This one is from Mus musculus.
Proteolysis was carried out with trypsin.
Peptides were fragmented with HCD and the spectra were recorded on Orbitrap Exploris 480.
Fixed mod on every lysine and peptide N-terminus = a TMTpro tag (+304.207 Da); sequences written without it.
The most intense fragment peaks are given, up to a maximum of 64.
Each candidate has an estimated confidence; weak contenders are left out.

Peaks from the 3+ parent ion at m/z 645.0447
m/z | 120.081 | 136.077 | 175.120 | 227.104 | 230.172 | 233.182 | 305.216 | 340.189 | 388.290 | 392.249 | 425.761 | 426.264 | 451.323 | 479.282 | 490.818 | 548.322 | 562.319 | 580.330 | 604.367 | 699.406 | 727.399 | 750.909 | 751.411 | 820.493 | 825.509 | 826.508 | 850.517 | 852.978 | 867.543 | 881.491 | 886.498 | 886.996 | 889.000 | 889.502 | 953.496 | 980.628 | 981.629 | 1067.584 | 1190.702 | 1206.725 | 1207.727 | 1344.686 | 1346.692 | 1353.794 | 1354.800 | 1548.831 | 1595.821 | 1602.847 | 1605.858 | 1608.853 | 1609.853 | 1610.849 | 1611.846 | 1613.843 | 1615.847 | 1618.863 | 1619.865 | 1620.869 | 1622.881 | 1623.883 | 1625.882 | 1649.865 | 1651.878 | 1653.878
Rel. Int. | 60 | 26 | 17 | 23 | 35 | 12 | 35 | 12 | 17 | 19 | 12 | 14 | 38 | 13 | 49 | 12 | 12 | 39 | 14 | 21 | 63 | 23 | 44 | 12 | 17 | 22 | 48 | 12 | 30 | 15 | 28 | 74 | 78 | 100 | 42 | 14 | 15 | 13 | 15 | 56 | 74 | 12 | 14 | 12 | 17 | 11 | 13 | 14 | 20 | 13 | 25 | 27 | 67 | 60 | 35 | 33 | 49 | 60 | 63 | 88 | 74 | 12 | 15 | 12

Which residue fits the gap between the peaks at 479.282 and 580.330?
Difference 101.048, in line with threonine (T) (residue mass 101.048).

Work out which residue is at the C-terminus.
K, that is, lysine.

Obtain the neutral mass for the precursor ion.
1932.112 Da. Working: subtract the proton mass 1.00728 from the m/z, then multiply by 3.

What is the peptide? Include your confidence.
SSTFPELPYRK
Confidence in the match: very high, 99%

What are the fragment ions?
120.081 imm. F, 136.077 imm. Y, 305.216 whole tag, 340.189 internal-PEL, 392.249 b1, 425.761 y4-NH3^2, 451.323 y1, 479.282 b2, 490.818 y5^2, 562.319 b3-H2O, 580.330 b3, 699.406 a4, 727.399 b4, 850.517 y4-NH3, 867.543 y4, 953.496 b6, 980.628 y5, 981.629 y5 M+1, 1206.725 y7, 1207.727 y7 M+1, 1353.794 y8, 1354.800 y8 M+1

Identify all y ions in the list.
y1, y4, y5, y7 and y8.